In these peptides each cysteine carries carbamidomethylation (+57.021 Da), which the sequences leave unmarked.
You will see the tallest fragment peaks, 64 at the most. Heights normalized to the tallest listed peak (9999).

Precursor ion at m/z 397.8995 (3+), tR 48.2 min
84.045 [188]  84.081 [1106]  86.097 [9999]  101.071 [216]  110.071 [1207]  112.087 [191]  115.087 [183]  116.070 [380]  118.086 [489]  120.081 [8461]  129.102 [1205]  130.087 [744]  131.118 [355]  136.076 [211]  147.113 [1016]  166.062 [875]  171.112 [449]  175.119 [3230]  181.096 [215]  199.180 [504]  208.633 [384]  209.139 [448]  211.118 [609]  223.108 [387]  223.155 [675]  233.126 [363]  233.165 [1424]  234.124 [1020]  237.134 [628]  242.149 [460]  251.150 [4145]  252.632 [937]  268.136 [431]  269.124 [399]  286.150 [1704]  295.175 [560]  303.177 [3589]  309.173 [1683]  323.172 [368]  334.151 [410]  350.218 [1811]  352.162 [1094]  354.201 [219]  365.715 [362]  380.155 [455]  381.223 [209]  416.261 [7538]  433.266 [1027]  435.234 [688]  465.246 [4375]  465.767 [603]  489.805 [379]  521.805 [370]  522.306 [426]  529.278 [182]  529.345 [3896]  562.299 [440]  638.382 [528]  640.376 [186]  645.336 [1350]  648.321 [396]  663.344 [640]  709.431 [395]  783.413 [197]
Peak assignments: 175.119 [y1 +R] | 303.177 [y2 +Q] | 416.261 [y3 +L] | 208.633 [y3++] | 529.345 [y4 +L] | 251.150 [b2 +LH] | 350.218 [b3 +V] | 465.246 [b4 +D] | 233.126 [b4++] | 562.299 [b5 +P] | 663.344 [b6 +T] | 286.150 [y2-NH3] | 709.431 [y6-H2O] | 645.336 [b6-H2O] | 323.172 [b6-H2O++] | 223.155 [a2] | 209.139 [internal-HV-CO] | 237.134 [internal-HV] | 242.149 [internal-LQ] | 352.162 [internal-HVD] | 84.045 [immonium Q-NH3] | 86.097 [immonium L/I] | 101.071 [immonium Q] | 110.071 [immonium H] | 112.087 [immonium R-NH3]
Sequence: LHVDPTLLQR
Match probability: 99%
Next best: -
PTMs: none
Chemical formula: C53H90N16O15
Calculated mass: 1190.6772 Da
Bond coverage: 8 of 9
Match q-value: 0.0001
From protein: Proline iminopeptidase (DPMN_057837, A0A9D4HFD0)
Observed mass: 1190.677 Da
Order not shown by the fragments: L1-H2

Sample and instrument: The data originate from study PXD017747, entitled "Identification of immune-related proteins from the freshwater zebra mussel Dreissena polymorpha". Sampled organism(s): Dreissena polymorpha. The enzyme used for digestion was trypsin. The instrument used was Q Exactive HF.